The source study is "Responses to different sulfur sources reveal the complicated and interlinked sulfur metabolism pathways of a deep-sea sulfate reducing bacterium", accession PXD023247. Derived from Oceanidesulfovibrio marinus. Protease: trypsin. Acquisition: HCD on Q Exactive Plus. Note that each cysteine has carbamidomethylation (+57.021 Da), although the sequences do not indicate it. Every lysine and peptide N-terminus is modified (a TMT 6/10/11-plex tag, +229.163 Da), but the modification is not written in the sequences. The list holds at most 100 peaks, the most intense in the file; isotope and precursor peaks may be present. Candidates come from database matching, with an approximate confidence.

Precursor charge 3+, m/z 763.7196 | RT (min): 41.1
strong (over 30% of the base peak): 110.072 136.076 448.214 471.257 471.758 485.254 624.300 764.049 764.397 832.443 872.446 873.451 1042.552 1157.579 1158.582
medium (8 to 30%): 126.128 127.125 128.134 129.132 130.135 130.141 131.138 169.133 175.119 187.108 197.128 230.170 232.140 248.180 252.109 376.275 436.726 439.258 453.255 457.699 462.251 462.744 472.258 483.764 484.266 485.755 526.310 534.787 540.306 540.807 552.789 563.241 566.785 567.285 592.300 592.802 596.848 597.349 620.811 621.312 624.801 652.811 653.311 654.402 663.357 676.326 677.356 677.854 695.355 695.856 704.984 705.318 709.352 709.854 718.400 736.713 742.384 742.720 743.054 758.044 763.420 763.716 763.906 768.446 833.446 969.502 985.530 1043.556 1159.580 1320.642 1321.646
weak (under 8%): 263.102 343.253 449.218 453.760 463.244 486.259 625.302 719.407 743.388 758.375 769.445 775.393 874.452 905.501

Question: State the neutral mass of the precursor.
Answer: M = (m/z − 1.00728) × 3 = 2288.137 Da.

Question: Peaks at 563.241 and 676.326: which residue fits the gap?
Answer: The observed gap, 113.085, agrees with the residue mass of leucine or isoleucine (L/I), 113.084.

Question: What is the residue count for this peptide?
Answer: 18 residues.

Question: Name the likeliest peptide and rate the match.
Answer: LM(ox)LDNHYN(deam)GLPVIDSEGR
ID confidence: 0.99
Next best: n/a

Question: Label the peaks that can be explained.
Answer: 175.119 is y1 +R | 232.140 is y2 +G | 448.214 is y4 +SE | 563.241 is y5 +D | 676.326 is y6 +I | 775.393 is y7 +V | 872.446 is y8 +P | 436.726 is y8(2+) | 985.530 is y9 +L | 1042.552 is y10 +G | 1157.579 is y11 +N(deam) | 1320.642 is y12 +Y | 343.253 is b1 +L | 718.400 is b4 +M(ox)LD | 832.443 is b5 +N | 969.502 is b6 +H | 485.254 is b6(2+) | 566.785 is b7(2+) +Y | 624.300 is b8(2+) +N(deam) | 652.811 is b9(2+) +G | 709.352 is b10(2+) +L | 654.402 is b4-CH4SO | 768.446 is b5-CH4SO | 905.501 is b6-CH4SO | 742.384 is parent-CH4SO(3+) | 758.044 is parent-NH3(3+) | 763.716 is parent(3+) | 169.133 is internal PV-CO | 197.128 is internal PV | 252.109 is internal NH | 110.072 is imm(H) | 136.076 is imm(Y) | 230.170 is intact tag | 126.128 is reporter ion | 127.125 is reporter ion | 128.134 is reporter ion | 129.132 is reporter ion | 130.135 is reporter ion | 130.141 is reporter ion | 131.138 is reporter ion | 449.218 is y4 13C | 485.755 is b6(2+) 13C | 486.259 is b6(2+) 13C2 | 567.285 is b7(2+) 13C | 624.801 is b8(2+) 13C | 625.302 is b8(2+) 13C2 | 653.311 is b9(2+) 13C | 709.854 is b10(2+) 13C | 719.407 is b4 13C | 742.720 is parent-CH4SO(3+) 13C | 743.054 is parent-CH4SO(3+) 13C2 | 743.388 is parent-CH4SO(3+) 13C3 | 758.375 is parent-NH3(3+) 13C | 764.049 is parent(3+) 13C | 769.445 is b5-CH4SO 13C | 833.446 is b5 13C | 873.451 is y8 13C | 874.452 is y8 13C2 | 1043.556 is y10 13C | 1158.582 is y11 13C | 1159.580 is y11 13C2 | 1321.646 is y12 13C

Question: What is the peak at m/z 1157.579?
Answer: What appears at m/z 1157.579 is y11, namely the last 11 residues (NGLPVIDSEGR), charge 1+.

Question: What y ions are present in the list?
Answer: y1, y2, y4, y5, y6, y7, y8, y9, y10, y11 and y12.

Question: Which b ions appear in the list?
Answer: b1, b4, b5, b6, b7, b8, b9 and b10.

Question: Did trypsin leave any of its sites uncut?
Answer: None present.